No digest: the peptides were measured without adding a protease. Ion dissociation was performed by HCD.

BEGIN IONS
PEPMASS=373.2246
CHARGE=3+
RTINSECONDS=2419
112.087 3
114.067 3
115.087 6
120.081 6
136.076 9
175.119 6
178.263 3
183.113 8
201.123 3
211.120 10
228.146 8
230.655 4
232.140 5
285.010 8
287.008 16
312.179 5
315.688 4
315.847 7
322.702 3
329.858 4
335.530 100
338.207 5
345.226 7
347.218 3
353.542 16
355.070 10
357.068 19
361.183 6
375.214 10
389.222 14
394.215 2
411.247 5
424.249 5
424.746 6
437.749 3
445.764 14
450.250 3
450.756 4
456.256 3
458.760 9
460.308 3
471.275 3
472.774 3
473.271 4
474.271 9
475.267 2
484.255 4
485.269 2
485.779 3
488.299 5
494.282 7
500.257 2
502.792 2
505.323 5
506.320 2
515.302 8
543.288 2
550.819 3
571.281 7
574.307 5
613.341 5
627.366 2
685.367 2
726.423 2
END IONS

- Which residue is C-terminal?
  Leucine or isoleucine, symbol L/I.

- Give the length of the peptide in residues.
  The peptide is 9 residues long.

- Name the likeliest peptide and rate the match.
  ARFLREGRL (0.99)

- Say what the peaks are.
  immonium R-NH3 112.087
immonium F 120.081
b2-NH3 211.120
b2 228.146
y5^2+ 315.688
b5^2+ 322.702
y3 345.226
a3 347.218
b3 375.214
y7^2+ 445.764
y4-H2O 456.256
b4-NH3 471.275
y4 474.271
b8-NH3^2+ 485.269
b4 488.299
y8-NH3^2+ 515.302
y5-NH3 613.341
y6-NH3 726.423